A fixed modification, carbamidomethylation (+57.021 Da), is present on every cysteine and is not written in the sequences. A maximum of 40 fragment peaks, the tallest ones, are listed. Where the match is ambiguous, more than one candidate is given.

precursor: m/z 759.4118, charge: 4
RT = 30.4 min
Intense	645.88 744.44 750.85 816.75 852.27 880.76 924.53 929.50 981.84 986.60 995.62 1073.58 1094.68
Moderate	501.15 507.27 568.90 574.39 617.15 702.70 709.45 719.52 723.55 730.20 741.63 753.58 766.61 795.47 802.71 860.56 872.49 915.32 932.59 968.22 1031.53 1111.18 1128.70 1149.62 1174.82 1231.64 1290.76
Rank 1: TRKPAPDSRPVVLTIAGSDSGGGAGIQADLK
Probability correct: 0.99
Mods: none
Chemical formula: C129H220N40O44
Precursor error: -0.9 ppm
Matched intensity: 47%
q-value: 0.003
Measured neutral mass: 3033.618 Da
Fragment assignments: 574.39: y5+ | 702.70: y16++ or b21+++ | 709.45: b13++ | 744.44: y7+ | 795.47: y25+++ | 816.75: b15++ | 852.27: b16++ | 872.49: y9+ | 880.76: b17++ | 915.32: b18-H2O++ or y20++ | 924.53: b18++ | 929.50: y10+ | 981.84: b19++ | 986.60: y11+ | 1073.58: y12+ | 1174.82: b25++ | 1231.64: b26++

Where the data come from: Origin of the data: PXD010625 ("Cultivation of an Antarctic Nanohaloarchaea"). The proteins were cleaved with trypsin. Which instrument? Orbitrap Fusion Lumos. Fragment m/z values are accurate only to about 0.5.